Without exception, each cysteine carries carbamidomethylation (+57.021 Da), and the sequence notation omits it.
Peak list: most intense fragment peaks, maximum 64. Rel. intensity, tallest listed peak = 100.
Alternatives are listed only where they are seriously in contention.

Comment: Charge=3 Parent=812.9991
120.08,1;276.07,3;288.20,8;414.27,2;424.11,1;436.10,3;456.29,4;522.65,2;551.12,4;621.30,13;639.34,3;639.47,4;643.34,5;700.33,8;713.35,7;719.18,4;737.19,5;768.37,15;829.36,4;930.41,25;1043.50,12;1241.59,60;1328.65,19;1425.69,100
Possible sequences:
1. CDCDEGFQPSPTLTECHDIR, probability 0.99
Mods: only the fixed ones; Elemental formula: C98H149N29O38S3; Theoretical neutral mass: 2435.9780 Da; Precursor error: -1.1 ppm; Share of listed intensity explained: 94%; Source protein: Fibrillin-3 (FBN3, Q75N90); Location: 2277-2296; Protein's organism: Homo sapiens; Precursor neutral mass: 2435.975 Da; Residues the ladder does not order: C1-D2, E5-G6, F7-Q8, P11-T12, C16-D18, I19-R20
Labelled peaks:
- y(12), 1425.69
- y(10), 1241.59
- y(7), 930.41
- y(11), 1328.65
- y(13)-H2O 2+, 768.37
- y(10) 2+, 621.30
- y(8), 1043.50
- y(5), 700.33
- y(2), 288.20
- y(12) 2+, 713.35
- b(6), 737.19
- y(6), 829.36
- b(4), 551.12
- b(6)-H2O, 719.18
- b(2), 276.07
- b(3), 436.10
- imm(F), 120.08

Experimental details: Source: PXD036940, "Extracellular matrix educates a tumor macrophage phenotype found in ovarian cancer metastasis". Taxonomy: Homo sapiens. The sample: clinical group: ovarian cancer metastasis; extract: ECM enrichment, urea solubilization, trypsin digest. The protease used was trypsin. The mass spectrometer used for acquisition was Q Exactive.